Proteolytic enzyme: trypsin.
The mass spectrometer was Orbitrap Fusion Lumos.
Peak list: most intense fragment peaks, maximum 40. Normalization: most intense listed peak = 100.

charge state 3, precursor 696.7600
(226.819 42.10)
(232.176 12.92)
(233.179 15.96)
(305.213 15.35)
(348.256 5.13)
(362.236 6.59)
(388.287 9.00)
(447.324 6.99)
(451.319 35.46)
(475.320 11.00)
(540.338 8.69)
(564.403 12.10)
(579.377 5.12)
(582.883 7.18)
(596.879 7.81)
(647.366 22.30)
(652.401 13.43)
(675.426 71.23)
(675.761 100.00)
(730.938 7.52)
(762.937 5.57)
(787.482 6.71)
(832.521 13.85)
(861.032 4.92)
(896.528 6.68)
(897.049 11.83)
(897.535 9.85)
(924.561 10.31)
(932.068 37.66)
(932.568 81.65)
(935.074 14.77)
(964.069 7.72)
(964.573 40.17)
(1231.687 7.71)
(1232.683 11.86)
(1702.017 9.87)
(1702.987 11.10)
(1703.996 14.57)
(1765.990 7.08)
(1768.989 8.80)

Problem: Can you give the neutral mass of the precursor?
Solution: By the relation M = (m/z − 1.00728) × 3, M is 2087.258 Da.

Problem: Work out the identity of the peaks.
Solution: y1 +K[TMTpro] 451.319, y2 +L 564.403, y5 +NAM[Oxidation] 896.528, b1 +[TMTpro]-G 362.236, b2 +I 475.320, b4 +GD 647.366, b5++ +K[TMTpro] 540.338, b6++ +I 596.879, b9++ +NAM[Oxidation] 762.937, y5-CH4SO 832.521, a2 447.324, parent-CH4SO+++ 675.426, cleaved tag 305.213, parent-CH4SO+++ isotope 675.761

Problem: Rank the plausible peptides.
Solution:
1. [TMTpro]-GIGDK[TMTpro]INAM[Oxidation]LK[TMTpro] (99%)

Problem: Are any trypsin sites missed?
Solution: The missed-cleavage count is 1, with no cut after K5.